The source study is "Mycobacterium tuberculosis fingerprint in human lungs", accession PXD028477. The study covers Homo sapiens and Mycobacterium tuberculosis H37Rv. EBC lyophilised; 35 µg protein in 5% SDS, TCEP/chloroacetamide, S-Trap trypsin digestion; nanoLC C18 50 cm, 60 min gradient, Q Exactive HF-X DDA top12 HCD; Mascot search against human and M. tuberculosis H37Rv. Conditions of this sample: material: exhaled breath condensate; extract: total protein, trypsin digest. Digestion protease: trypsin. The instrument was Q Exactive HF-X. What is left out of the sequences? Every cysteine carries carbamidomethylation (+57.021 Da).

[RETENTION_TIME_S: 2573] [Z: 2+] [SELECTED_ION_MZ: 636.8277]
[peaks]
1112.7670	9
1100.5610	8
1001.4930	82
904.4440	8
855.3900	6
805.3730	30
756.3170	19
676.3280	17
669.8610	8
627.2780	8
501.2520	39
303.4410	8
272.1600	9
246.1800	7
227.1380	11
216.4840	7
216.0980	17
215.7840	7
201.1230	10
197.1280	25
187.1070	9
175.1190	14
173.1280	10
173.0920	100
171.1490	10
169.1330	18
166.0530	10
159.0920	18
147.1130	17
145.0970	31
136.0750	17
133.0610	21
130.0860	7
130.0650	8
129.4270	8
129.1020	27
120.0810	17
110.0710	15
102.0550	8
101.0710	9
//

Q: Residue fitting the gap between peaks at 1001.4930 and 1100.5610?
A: Difference 99.0680, in line with valine (V) (residue mass 99.0684).

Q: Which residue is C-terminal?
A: The residue is lysine (K).

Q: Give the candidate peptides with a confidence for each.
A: {"TAVPVEWDEVK": "99%"}

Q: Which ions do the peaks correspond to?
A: 102.0550 = E immonium, 129.1020 = y1-H2O, 130.0860 = y1-NH3, 145.0970 = a2, 147.1130 = y1, 159.0920 = W immonium, 169.1330 = int(VP-CO), 173.0920 = b2, 197.1280 = int(VP), 246.1800 = y2, 272.1600 = b3, 501.2520 = y8++, 627.2780 = int(PVEWD), 676.3280 = y5, 756.3170 = int(PVEWDE), 805.3730 = y6, 904.4440 = y7, 1001.4930 = y8, 1100.5610 = y9

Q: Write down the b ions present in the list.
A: b2 and b3.